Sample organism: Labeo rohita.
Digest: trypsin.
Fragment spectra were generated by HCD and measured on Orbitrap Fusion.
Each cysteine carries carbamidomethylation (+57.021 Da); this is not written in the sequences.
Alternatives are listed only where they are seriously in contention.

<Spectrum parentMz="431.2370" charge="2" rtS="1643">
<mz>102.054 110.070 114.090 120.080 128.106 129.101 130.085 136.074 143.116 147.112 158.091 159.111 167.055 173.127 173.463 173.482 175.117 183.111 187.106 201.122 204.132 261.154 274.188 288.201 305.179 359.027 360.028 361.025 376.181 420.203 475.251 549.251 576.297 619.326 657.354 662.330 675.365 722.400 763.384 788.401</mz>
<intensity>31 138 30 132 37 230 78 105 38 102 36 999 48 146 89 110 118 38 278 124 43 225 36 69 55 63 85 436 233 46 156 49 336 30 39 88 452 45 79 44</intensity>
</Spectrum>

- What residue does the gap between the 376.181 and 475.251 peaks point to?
  Observed difference: 99.070. Matching residue: valine (V). Residue mass: 99.068.

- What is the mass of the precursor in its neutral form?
  860.459 Da, calculated as (m/z − 1.00728) × 2.

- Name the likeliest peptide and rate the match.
  SVVTVDGGK, 0.99

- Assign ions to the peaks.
  * 159.111 = a2
* 675.365 = y7
* 576.297 = y6
* 187.106 = b2
* 376.181 = y4
* 129.101 = y1-H2O
* 261.154 = y3
* 475.251 = y5
* 173.127 = int. VT-CO
* 201.122 = int. VT
* 147.112 = y1
* 130.085 = y1-NH3
* 204.132 = y2
* 657.354 = y7-H2O
* 183.111 = int. VT-H2O

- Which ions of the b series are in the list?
  b2.